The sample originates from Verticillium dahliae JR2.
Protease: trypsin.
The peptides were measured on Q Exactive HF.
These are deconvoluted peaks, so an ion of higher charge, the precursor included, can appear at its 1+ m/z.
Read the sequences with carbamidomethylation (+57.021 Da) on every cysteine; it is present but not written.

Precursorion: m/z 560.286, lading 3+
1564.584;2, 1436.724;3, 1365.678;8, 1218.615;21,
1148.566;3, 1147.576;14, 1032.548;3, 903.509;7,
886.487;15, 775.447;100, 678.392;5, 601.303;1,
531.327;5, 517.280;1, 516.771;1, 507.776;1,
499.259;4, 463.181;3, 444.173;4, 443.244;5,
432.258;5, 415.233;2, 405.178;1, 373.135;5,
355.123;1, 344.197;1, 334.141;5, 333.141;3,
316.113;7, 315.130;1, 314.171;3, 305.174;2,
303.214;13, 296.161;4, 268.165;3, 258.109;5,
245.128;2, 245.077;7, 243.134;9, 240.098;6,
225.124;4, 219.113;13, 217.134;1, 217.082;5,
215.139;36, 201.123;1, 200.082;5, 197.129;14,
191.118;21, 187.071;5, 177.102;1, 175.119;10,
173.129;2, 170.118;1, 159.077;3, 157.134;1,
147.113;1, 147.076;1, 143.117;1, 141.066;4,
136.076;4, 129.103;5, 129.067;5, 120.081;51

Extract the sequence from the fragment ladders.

A precursor at m/z 560.286 with charge 3+ means a neutral mass of 1677.836 Da.

Start at 19.018 (water plus a proton) and follow the y series from the C-terminus:
y1 175.119: +156.101 = R
y2 303.214: +128.095 = K
y3 432.258: +129.044 = E
y4 531.327: +99.069 = V
y5 678.392: +147.065 = F
y6 775.447: +97.055 = P
y7 903.509: +128.062 = Q
y8 1032.548: +129.039 = E
y9 1147.576: +115.028 = D
y10 1218.615: +71.039 = A
y11 1365.678: +147.063 = F
y12 1436.724: +71.046 = A
Mass difference, last y ion to MH+: 242.12 = a gap (could be E + L/I, or K + N, or N + Q, in either order)

b series (read from the N-terminus; start 1.007, a proton):
b2 243.134: +242.127 = a gap (could be E + L/I, or K + N, in either order)
b3 314.171: +71.037 = A

That gives [242.127 Da]AFADEQPFVEKR; these steps do not settle the rest.

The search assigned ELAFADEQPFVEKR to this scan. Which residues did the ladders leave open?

EL accounts for the 242.127 gap (calc. 242.127).
Whole peptide: calculated 1677.836 Da, measured 1677.836.

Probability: 0.99
Fragment assignments: imm(F) at 120.081; AD-CO internal at 159.077; y1 at 175.119; AD internal at 187.071; AF-CO internal at 191.118; a2 at 215.139; DE-CO internal at 217.082; PF-CO internal at 217.134; AF internal at 219.113; b2-H2O at 225.124; EQ-H2O internal at 240.098; b2 at 243.134; DE internal at 245.077; PF internal at 245.128; EQ internal at 258.109; b3-H2O at 296.161; y2 at 303.214; b3 at 314.171; ADE internal at 316.113; FAD internal at 334.141; PFV internal at 344.197; DEQ-H2O internal at 355.123; DEQ internal at 373.135; AFAD internal at 405.178; y3-NH3 at 415.233; y3 at 432.258; y7-H2O(2+) at 443.244; ADEQ internal at 444.173; FADE internal at 463.181; y8-H2O(2+) at 507.776; y8(2+) at 516.771; y4 at 531.327; y10-NH3(2+) at 601.303; y5 at 678.392; y6 at 775.447; y7-NH3 at 886.487; y7 at 903.509; y8 at 1032.548; y9 at 1147.576; y10 at 1218.615; y11 at 1365.678; y12 at 1436.724